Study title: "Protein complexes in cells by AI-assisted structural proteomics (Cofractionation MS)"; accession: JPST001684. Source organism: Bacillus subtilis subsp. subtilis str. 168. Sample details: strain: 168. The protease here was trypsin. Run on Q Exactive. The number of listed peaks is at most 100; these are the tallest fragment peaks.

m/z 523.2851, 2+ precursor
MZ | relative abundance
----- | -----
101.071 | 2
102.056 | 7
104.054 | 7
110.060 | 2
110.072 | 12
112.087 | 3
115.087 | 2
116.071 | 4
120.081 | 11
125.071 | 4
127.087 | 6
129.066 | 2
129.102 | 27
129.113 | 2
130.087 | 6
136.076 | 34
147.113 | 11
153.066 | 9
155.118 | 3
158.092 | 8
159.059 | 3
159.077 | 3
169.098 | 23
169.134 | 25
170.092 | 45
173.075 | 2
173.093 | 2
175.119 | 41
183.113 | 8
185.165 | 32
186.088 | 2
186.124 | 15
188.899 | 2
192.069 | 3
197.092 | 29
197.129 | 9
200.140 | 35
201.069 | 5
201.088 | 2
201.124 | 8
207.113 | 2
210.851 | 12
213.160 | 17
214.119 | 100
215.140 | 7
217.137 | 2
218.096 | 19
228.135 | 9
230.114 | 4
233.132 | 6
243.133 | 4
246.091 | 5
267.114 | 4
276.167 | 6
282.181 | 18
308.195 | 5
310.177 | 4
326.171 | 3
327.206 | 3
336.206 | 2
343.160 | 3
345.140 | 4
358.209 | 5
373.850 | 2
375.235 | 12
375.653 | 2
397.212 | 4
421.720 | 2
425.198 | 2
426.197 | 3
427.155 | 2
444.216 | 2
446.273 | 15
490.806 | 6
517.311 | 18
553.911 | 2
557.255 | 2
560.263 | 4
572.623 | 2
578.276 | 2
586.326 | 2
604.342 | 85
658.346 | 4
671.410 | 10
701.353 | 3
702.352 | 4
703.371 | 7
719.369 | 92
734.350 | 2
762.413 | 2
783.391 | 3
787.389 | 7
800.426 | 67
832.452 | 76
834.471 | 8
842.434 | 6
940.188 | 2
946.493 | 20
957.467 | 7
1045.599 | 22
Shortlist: {"VNIDSAAVTR": 0.99}
Modified residues: none
Precursor mass error: -0.7 ppm
Matched intensity: 51%
Backbone bonds with an ion: 9 of 9
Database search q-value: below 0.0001
Protein: Uncharacterized HTH-type transcriptional regulator YdgJ (ydgJ, P96708)
Protein positions: 78-87
Organism: Bacillus subtilis
Neutral mass: 1044.556 Da
Order not shown by the fragments: none
Peak labels: {"imm R-17": 112.087, "imm R": 129.113, "y1-17": 158.092, "internal SA": 159.077, "y1": 175.119, "internal VT-18": 183.113, "a2": 186.124, "b2-17": 197.092, "internal NI-28": 200.140, "internal VT": 201.124, "b2": 214.119, "internal NI": 228.135, "internal SAA": 230.114, "y2": 276.167, "b3-17": 310.177, "b3": 327.206, "internal NID": 343.160, "internal DSAA": 345.140, "y3-17": 358.209, "y3": 375.235, "y4": 446.273, "y5": 517.311, "y6-18": 586.326, "y6": 604.342, "y7-18": 701.353, "y7": 719.369, "y8": 832.452, "y9": 946.493}